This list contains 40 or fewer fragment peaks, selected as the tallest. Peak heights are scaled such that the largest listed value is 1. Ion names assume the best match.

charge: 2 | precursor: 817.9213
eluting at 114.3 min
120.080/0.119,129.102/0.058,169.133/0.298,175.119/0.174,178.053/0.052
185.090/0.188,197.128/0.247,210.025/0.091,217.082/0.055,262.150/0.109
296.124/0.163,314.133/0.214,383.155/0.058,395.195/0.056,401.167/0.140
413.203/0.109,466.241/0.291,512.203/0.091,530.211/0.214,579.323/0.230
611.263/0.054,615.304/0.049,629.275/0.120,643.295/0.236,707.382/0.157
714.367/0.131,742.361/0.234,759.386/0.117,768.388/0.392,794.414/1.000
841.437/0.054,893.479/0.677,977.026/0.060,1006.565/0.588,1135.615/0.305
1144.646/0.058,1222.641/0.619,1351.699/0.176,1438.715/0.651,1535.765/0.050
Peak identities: 175.119 y1; 262.150 y2; 466.241 y4; 579.323 y5; 707.382 y6; 794.414 y7; 893.479 y8; 1006.565 y9; 1135.615 y10; 1222.641 y11; 1438.715 y13; 1535.765 y14; 768.388 y14^2+; 197.128 b2; 413.203 b4; 629.275 b6; 742.361 b7; 841.437 b8; 759.386 y14-18^2+; 395.195 b4-18; 611.263 b6-18; 169.133 a2; 714.367 a7; 185.090 internal-PS; 217.082 internal-SE; 296.124 internal-PSE-18; 314.133 internal-PSE; 401.167 internal-PSES; 530.211 internal-PSESE; 643.295 internal-PSESEL; 120.080 immonium F
ID: VPSESELVSQLGFSR
ID confidence: very strong
Runners-up: none in contention
PTMs: none | Chemical formula: C71H115N19O25 | Monoisotopic mass: 1633.8312 Da | Matched intensity: 92% | Species: Pseudomonas aeruginosa | Precursor neutral mass: 1633.828 Da

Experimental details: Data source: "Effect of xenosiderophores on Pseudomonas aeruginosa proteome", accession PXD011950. Biological source: Pseudomonas aeruginosa PAO1. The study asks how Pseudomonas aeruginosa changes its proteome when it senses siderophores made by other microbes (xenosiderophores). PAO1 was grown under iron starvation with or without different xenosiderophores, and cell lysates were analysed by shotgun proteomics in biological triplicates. Cells lysed by sonication; protein precipitated with ammonium acetate in methanol, reduced, alkylated and digested with trypsin; nanoLC-MS/MS on an EASY-nLC 1000 with a Q Exactive Plus, label-free shotgun proteomics. Recorded for this sample: strain: PAO1; material: cell lysate; medium: iron-starvation medium. Digestion: trypsin.